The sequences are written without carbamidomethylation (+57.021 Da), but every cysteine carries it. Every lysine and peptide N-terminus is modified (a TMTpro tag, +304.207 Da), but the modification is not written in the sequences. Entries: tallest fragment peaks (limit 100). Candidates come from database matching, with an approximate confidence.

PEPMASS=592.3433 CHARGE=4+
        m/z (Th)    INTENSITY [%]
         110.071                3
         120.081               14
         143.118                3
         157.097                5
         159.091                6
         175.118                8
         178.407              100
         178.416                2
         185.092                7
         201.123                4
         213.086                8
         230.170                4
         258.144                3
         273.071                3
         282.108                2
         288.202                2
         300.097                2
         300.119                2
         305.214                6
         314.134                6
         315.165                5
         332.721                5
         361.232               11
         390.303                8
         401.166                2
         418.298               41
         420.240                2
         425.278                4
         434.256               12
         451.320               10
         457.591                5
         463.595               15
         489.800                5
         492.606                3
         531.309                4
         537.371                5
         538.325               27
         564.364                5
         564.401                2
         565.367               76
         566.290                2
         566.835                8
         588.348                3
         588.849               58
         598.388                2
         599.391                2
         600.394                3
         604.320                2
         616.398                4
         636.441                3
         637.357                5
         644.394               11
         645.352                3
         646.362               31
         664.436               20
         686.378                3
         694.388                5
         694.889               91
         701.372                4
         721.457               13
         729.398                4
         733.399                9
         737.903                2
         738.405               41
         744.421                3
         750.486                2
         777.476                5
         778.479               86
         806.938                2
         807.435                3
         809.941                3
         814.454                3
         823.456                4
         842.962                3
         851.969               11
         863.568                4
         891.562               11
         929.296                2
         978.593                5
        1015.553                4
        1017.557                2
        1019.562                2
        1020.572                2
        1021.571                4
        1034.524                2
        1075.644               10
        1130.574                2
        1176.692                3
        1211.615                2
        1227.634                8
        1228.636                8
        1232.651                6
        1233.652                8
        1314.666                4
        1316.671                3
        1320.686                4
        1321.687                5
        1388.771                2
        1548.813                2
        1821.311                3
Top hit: IFVGGLSPDTPEEKIR - 0.99
Modifications: only the fixed ones
Theoretical neutral mass: 2365.3502 Da
Error: -2.6 ppm
Intensity explained: 67%
Bond coverage: 14 of 15
From protein: Heterogeneous nuclear ribonucleoprotein D0 (HNRNPD, Q14103)
Position in protein: 184-199
Protein's organism: Homo sapiens
Measured neutral mass: 2365.344 Da
Stretches of unproven order: E13-K14
Peak identities:
120.081 → imm(F)
157.097 → int(VG)
175.118 → y1
185.092 → int(SP)
201.123 → int(LS)
213.086 → int(PD)
258.144 → int(GLS)
282.108 → int(SPD-H2O)
288.202 → y2
300.119 → int(SPD)
305.214 → tag ion
314.134 → int(PDT)
315.165 → int(GGLS)
390.303 → a1
401.166 → int(SPDT)
418.298 → b1
425.278 → y4²⁺
463.595 → y9³⁺
489.800 → y5²⁺
492.606 → y10³⁺
537.371 → a2
538.325 → y6²⁺
565.367 → b2
588.849 → y7²⁺
636.441 → a3
637.357 → y8-H2O²⁺
646.362 → y8²⁺
664.436 → b3
686.378 → y9-NH3²⁺
694.889 → y9²⁺
721.457 → b4
729.398 → y10-H2O²⁺
738.405 → y10²⁺
750.486 → a5
778.479 → b5
814.454 → y12-H2O²⁺
823.456 → y12²⁺
842.962 → y13-H2O²⁺
851.969 → y13²⁺
863.568 → a6
891.562 → b6
978.593 → b7
1075.644 → b8
1176.692 → y7
1388.771 → b11

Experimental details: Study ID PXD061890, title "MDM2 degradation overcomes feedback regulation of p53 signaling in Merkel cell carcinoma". Sampled organism(s): Homo sapiens. The proteins had been digested by trypsin. The instrument was Orbitrap Fusion Lumos, and the fragmentation method was HCD.